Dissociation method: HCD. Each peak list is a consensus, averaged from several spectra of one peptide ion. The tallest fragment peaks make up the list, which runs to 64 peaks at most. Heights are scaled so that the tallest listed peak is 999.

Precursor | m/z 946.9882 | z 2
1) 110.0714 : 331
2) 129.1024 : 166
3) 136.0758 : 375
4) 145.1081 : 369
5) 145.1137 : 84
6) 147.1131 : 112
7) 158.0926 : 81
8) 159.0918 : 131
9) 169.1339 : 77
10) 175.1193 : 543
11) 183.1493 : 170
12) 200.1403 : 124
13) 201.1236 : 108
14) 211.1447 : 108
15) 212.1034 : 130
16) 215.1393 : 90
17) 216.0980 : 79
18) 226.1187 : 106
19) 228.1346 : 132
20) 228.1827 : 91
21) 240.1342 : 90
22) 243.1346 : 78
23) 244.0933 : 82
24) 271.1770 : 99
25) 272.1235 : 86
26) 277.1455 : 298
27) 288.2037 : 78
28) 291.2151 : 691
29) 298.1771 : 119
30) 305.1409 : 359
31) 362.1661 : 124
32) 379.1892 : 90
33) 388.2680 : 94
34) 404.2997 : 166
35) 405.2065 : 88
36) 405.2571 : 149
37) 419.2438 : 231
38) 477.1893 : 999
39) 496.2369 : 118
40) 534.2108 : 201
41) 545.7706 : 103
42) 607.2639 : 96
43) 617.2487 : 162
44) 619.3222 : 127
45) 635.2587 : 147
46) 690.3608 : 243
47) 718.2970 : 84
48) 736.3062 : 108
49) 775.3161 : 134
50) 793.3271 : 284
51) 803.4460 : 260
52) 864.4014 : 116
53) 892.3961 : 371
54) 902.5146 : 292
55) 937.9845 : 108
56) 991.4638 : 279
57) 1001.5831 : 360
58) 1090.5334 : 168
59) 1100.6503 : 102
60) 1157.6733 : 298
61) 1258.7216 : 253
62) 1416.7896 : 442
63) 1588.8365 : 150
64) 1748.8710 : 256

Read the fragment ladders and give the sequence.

The neutral mass is 1891.962 Da for the 2+ precursor at m/z 946.9882.

y-ion series, C-terminus onward, starting at 19.018 (water plus a proton):
y1 175.1193: +156.1015 = R
y2 288.2037: +113.0844 = L/I
y3 419.2438: +131.0401 = M
y5 619.3222: +200.0784 = a gap (could be A + E, or C + P, in either order)
y6 690.3608: +71.0386 = A
y7 803.4460: +113.0852 = L/I
y8 902.5146: +99.0686 = V
y9 1001.5831: +99.0685 = V
y10 1100.6503: +99.0672 = V
y11 1157.6733: +57.0230 = G
y12 1258.7216: +101.0483 = T
y14 1416.7896: +158.0680 = a gap (could be A + S, or G + T, in either order)
y16 1588.8365: +172.0469 = a gap (could be D + G, in either order)
Difference between MH+ and the last y ion: 304.13 = a gap (could be C + G, after taking off the terminal +144.10, in either order)

Reading the b ions from the N-terminus, with a proton (1.007) as the start:
b ion 305.1409: +304.1336 = a gap (could be C + G, after taking off the terminal +144.10, in either order)
b ion 362.1661: +57.0252 = G
b ion 477.1893: +115.0232 = D
b ion 534.2108: +57.0215 = G
b ion 635.2587: +101.0479 = T
b ion 736.3062: +101.0475 = T
b ion 793.3271: +57.0209 = G
b ion 892.3961: +99.0690 = V
b ion 991.4638: +99.0677 = V
b ion 1090.5334: +99.0696 = V

Together the steps give <304.1336>GDGTTGVVVLA<200.0784>MLR, with each open stretch written as its mass. Leu and Ile weigh the same, so both are written L.

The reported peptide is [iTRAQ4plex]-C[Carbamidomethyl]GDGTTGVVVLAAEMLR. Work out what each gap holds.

304.1336 = [iTRAQ4plex]-C[Carbamidomethyl] (calculated 304.133)
200.0784 = AE (calculated 200.080)
The peptide's calculated mass is 1891.962 Da.

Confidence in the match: 99%
Fragment matches: {"477.1893": "b3+", "175.1193": "y1+", "1416.7896": "y14+", "892.3961": "b8+", "145.1081": "tag ion", "1001.5831": "y9+", "305.1409": "b1+", "277.1455": "a1+", "1157.6733": "y11+", "902.5146": "y8+", "793.3271": "b7+", "991.4638": "b9+", "803.4460": "y7+", "1258.7216": "y12+", "690.3608": "y6+", "419.2438": "y3+", "534.2108": "b4+", "1090.5334": "b10+", "617.2487": "b5-H2O+", "1588.8365": "y16+", "635.2587": "b5+", "775.3161": "b7-H2O+", "619.3222": "y5+", "362.1661": "b2+", "864.4014": "a8+", "937.9845": "precursor-H2O++", "736.3062": "b6+", "1100.6503": "y10+", "271.1770": "y2-NH3+", "607.2639": "a5+", "272.1235": "internal-AAE", "718.2970": "b6-H2O+", "158.0926": "y1-NH3+", "288.2037": "y2+"}